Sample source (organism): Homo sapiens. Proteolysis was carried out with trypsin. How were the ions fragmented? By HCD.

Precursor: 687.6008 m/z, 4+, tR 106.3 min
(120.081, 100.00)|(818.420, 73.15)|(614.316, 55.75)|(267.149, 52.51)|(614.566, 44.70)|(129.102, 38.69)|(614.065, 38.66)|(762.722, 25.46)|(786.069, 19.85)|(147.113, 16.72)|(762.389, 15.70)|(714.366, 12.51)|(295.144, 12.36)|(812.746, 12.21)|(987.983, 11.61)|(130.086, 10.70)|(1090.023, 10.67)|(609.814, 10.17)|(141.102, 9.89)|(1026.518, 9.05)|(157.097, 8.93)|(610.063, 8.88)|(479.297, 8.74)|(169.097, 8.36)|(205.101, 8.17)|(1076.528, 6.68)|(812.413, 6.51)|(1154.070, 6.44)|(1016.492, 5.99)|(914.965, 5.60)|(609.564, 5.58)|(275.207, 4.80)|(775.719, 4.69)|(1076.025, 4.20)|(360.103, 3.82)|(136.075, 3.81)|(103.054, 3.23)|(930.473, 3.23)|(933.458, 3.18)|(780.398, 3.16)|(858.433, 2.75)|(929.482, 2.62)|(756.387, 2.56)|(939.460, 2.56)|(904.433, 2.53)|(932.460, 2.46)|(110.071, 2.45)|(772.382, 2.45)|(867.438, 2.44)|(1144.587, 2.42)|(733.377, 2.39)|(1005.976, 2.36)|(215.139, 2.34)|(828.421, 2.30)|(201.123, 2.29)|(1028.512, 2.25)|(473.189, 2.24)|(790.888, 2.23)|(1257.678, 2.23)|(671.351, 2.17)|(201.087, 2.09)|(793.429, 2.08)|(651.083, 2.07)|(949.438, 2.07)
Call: FFPASADRTVIDYNGERTLDGFKK
Certainty: fairly confident
Other possibilities: none
Modified residues: none; Elemental formula: C124H187N33O38; Monoisotopic mass: 2746.3715 Da; Mass error: +1.0 ppm; Share of listed intensity explained: 75%; Source protein: Protein disulfide-isomerase (P4HB, P07237); Position in protein: 445-468; Neutral mass: 2746.374 Da; Stretches of unproven order: A6-D7, R8-V10, I11-D12, Y13-D20, G21-F22
Marked peaks:
(120.081, 100.00) (imm. F)|(818.420, 73.15) (y(22)³⁺)|(614.316, 55.75) (y(22)⁴⁺ 13C)|(267.149, 52.51) (a(2))|(614.566, 44.70) (y(22)⁴⁺ 13C2)|(129.102, 38.69) (y(1)-H2O)|(614.065, 38.66) (y(22)⁴⁺)|(762.722, 25.46) (y(20)³⁺ 13C)|(786.069, 19.85) (y(21)³⁺)|(147.113, 16.72) (y(1))|(762.389, 15.70) (y(20)³⁺)|(714.366, 12.51) (y(12)²⁺)|(295.144, 12.36) (b(2))|(812.746, 12.21) (?)|(987.983, 11.61) (?)|(130.086, 10.70) (y(1)-NH3)|(1090.023, 10.67) (?)|(609.814, 10.17) (?)|(141.102, 9.89) (int PA-CO)|(1026.518, 9.05) (?)|(157.097, 8.93) (?)|(610.063, 8.88) (?)|(479.297, 8.74) (y(4))|(169.097, 8.36) (int PA)|(205.101, 8.17) (?)|(1076.528, 6.68) (?)|(812.413, 6.51) (?)|(1154.070, 6.44) (?)|(1016.492, 5.99) (?)|(914.965, 5.60) (?)|(609.564, 5.58) (?)|(275.207, 4.80) (y(2))|(775.719, 4.69) (?)|(1076.025, 4.20) (?)|(360.103, 3.82) (?)|(136.075, 3.81) (imm. Y)|(103.054, 3.23) (?)|(930.473, 3.23) (?)|(933.458, 3.18) (?)|(780.398, 3.16) (?)|(858.433, 2.75) (?)|(929.482, 2.62) (?)|(756.387, 2.56) (?)|(939.460, 2.56) (?)|(904.433, 2.53) (?)|(932.460, 2.46) (?)|(110.071, 2.45) (?)|(772.382, 2.45) (?)|(867.438, 2.44) (y(23)³⁺)|(1144.587, 2.42) (?)|(733.377, 2.39) (y(19)³⁺)|(1005.976, 2.36) (?)|(215.139, 2.34) (int TL)|(828.421, 2.30) (y(14)²⁺)|(201.123, 2.29) (int TV)|(1028.512, 2.25) (?)|(473.189, 2.24) (?)|(790.888, 2.23) (?)|(1257.678, 2.23) (?)|(671.351, 2.17) (y(17)³⁺)|(201.087, 2.09) (?)|(793.429, 2.08) (?)|(651.083, 2.07) (?)|(949.438, 2.07) (?)